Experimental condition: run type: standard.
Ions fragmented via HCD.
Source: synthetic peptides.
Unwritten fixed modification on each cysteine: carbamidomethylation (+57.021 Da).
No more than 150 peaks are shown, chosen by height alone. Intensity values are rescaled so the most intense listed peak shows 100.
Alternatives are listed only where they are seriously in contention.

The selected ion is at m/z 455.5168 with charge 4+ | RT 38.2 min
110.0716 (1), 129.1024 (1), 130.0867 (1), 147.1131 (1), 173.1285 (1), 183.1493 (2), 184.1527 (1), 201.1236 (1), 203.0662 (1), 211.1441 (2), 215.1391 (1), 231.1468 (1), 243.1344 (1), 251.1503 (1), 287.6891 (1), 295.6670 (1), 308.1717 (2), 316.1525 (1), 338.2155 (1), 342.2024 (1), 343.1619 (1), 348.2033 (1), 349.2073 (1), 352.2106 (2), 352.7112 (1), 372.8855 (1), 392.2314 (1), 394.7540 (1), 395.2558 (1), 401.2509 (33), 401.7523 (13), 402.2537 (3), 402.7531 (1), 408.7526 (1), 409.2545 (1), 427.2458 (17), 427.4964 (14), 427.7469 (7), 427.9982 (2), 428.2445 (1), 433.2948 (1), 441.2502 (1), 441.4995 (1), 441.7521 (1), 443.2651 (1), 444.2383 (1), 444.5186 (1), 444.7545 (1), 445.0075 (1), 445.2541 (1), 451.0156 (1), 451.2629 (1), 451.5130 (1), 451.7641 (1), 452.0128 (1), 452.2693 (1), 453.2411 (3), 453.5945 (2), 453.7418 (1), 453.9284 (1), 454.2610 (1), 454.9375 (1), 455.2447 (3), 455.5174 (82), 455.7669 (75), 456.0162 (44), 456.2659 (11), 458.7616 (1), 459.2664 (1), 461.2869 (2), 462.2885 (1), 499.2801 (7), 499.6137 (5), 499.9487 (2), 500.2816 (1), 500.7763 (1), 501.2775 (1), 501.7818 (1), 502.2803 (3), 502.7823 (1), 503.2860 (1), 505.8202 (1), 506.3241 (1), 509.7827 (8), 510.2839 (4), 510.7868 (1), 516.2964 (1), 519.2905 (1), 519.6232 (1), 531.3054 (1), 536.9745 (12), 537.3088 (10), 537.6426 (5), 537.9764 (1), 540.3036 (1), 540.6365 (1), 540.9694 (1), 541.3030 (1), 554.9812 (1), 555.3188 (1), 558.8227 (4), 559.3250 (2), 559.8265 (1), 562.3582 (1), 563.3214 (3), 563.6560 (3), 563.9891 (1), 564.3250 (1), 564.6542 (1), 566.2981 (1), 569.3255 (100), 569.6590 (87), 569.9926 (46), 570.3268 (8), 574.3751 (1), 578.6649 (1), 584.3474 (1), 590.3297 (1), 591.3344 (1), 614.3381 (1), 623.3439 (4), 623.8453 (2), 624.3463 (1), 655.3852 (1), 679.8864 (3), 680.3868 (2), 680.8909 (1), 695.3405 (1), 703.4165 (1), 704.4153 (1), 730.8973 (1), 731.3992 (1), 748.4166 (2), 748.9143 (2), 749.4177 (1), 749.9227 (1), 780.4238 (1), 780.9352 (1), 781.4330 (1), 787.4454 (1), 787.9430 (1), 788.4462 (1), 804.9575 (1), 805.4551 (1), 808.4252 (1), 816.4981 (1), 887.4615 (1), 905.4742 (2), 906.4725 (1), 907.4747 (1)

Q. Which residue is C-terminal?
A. Residue: lysine (K).

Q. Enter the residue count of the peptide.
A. Length: 16 residues.

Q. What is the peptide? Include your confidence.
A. LPLHIELSDARLSQVK (confidence 99%)

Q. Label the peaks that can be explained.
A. 147.1131 (y1); 401.2509 (y7^2); 458.7616 (y8^2); 502.2803 (y9^2); 558.8227 (y10^2); 372.8855 (y10^3); 748.4166 (y13^2); 499.2801 (y13^3); 804.9575 (y14^2); 536.9745 (y14^3); 569.3255 (y15^3); 427.2458 (y15^4); 211.1441 (b2); 461.2869 (b4); 231.1468 (b4^2); 574.3751 (b5); 287.6891 (b5^2); 703.4165 (b6); 352.2106 (b6^2); 816.4981 (b7); 408.7526 (b7^2); 509.7827 (b9^2); 453.5945 (b12^3); 787.4454 (b14^2); 129.1024 (y1-H2O); 130.0867 (y1-NH3); 443.2651 (y4-H2O); 500.7763 (b9-H2O^2); 183.1493 (a2); 433.2948 (a4); 451.0156 (precursor-H2O^4); 451.2629 (precursor-NH3^4); 455.5174 (precursor^4); 173.1285 (internal LS-CO); 201.1236 (internal LS); 203.0662 (internal SD); 215.1391 (internal IE-CO); 243.1344 (internal IE); 251.1503 (internal LH); 316.1525 (internal LSD); 348.2033 (internal PLH); 590.3297 (internal PLHIE); 110.0716 (imm H); 184.1527 (a2 M+1); 349.2073 (internal PLH M+1); 352.7112 (b6^2 M+1); 401.7523 (y7^2 M+1); 402.2537 (y7^2 M+2); 402.7531 (y7^2 M+3); 409.2545 (b7^2 M+1); 427.4964 (y15^4 M+1); 427.7469 (y15^4 M+2); 427.9982 (y15^4 M+3); 451.5130 (precursor-NH3^4 M+1); 451.7641 (precursor-NH3^4 M+2); 452.0128 (precursor-NH3^4 M+3); 453.9284 (b12^3 M+1); 454.2610 (b12^3 M+2); 455.7669 (precursor^4 M+1); 456.0162 (precursor^4 M+2); 456.2659 (precursor^4 M+3); 459.2664 (y8^2 M+1); 462.2885 (b4 M+1); 499.6137 (y13^3 M+1); 499.9487 (y13^3 M+2); 500.2816 (y13^3 M+3); 501.2775 (b9-H2O^2 M+1); 501.7818 (b9-H2O^2 M+2); 502.7823 (y9^2 M+1); 503.2860 (y9^2 M+2); 510.2839 (b9^2 M+1); 510.7868 (b9^2 M+2); 537.3088 (y14^3 M+1); 537.6426 (y14^3 M+2); 537.9764 (y14^3 M+3); 559.3250 (y10^2 M+1); 559.8265 (y10^2 M+2); 569.6590 (y15^3 M+1); 569.9926 (y15^3 M+2); 570.3268 (y15^3 M+3); 591.3344 (internal PLHIE M+1); 704.4153 (b6 M+1); 748.9143 (y13^2 M+1); 749.4177 (y13^2 M+2); 749.9227 (y13^2 M+3); 787.9430 (b14^2 M+1); 788.4462 (b14^2 M+2); 805.4551 (y14^2 M+1)